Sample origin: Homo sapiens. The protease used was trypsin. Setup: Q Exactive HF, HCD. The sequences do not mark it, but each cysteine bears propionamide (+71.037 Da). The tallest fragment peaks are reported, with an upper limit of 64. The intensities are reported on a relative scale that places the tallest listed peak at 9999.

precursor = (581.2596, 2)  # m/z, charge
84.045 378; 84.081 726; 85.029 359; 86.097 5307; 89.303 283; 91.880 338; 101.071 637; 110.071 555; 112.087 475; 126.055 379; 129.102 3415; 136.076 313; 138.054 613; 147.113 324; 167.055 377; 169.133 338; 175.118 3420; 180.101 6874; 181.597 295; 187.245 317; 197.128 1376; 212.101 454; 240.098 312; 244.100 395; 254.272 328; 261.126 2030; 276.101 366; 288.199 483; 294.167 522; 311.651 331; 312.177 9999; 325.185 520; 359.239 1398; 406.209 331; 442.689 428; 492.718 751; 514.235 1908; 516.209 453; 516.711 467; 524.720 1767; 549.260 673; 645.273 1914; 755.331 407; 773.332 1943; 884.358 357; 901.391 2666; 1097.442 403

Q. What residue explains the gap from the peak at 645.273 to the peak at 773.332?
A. The gap comes to 128.059. The residue that fits is glutamine (Q), residue mass 128.059.

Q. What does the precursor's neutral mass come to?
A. 1160.505 Da, obtained as 2 × (m/z − 1.00728).

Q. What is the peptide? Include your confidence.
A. IM[Oxidation]QQMSDHR, probability 99%

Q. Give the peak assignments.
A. 84.05 Q-NH3 immonium, 86.10 L/I immonium, 101.07 Q immonium, 110.07 H immonium, 112.09 R-NH3 immonium, 175.12 y(1), 197.13 b(2)-CH4SO, 261.13 b(2), 276.10 internal M[Oxidation]Q, 294.17 y(2)-H2O, 312.18 y(2), 325.19 b(3)-CH4SO, 442.69 y(7)-NH3(2+), 492.72 y(8)-CH4SO(2+), 514.24 y(4), 516.21 y(8)-NH3(2+), 516.71 y(8)-NH3(2+) iso1, 524.72 y(8)(2+), 549.26 p-CH4SO(2+), 645.27 y(5), 773.33 y(6), 884.36 y(7)-NH3, 901.39 y(7)

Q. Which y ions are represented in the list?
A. y1, y2, y4, y5, y6, y7 and y8.

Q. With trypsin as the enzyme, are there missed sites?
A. Missed sites: 0.

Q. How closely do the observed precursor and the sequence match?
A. The theoretical value, m/z 581.2606, yields a relative error of -1.7 ppm.

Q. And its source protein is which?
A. N(G),N(G)-dimethylarginine dimethylaminohydrolase 1 (DDAH1, O94760), residues 200 to 208.